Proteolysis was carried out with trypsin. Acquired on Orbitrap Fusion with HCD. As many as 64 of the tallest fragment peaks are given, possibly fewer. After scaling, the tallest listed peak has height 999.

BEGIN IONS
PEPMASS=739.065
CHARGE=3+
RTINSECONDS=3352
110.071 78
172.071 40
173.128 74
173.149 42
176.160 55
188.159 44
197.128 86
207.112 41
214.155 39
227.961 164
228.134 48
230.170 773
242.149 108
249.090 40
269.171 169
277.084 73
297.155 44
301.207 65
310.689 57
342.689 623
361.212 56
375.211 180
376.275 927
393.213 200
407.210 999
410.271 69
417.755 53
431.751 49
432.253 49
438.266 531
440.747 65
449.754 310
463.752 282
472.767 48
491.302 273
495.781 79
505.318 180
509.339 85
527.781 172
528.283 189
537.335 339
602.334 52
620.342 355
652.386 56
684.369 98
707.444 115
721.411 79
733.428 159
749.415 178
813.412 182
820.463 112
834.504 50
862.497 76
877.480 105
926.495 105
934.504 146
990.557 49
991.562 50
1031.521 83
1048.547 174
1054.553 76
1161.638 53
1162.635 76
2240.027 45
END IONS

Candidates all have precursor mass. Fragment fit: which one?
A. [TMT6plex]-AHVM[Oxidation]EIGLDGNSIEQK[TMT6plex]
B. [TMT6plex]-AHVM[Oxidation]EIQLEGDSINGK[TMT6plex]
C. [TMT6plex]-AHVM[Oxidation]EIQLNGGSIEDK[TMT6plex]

The answer is [TMT6plex]-AHVM[Oxidation]EIQLNGGSIEDK[TMT6plex], option C. b and y ions matched: 11 for A, 17 for B and 21 for C.

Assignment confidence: 99%
Peaks accounted for:
376.275,y1+ +K[TMT6plex]
491.302,y2+ +D
620.342,y3+ +E
733.428,y4+ +I
820.463,y5+ +S
877.480,y6+ +G
934.504,y7+ +G
1048.547,y8+ +N
1161.638,y9+ +L
301.207,b1+ +[TMT6plex]-A
438.266,b2+ +H
537.335,b3+ +V
269.171,b3++
684.369,b4+ +M[Oxidation]
342.689,b4++
813.412,b5+ +E
407.210,b5++
926.495,b6+ +I
463.752,b6++
1054.553,b7+ +Q
527.781,b7++
602.334,y3-H2O+
1031.521,y8-NH3+
749.415,b5-CH4SO+
862.497,b6-CH4SO+
990.557,b7-CH4SO+
410.271,a2+
509.339,a3+
172.071,internal NG
214.155,internal IQ-CO
228.134,internal LN
242.149,internal IQ
249.090,internal M[Oxidation]E-CO
277.084,internal M[Oxidation]E
110.071,H immonium
230.170,tag ion
528.283,b7++ 13C
991.562,b7-CH4SO+ 13C
1162.635,y9+ 13C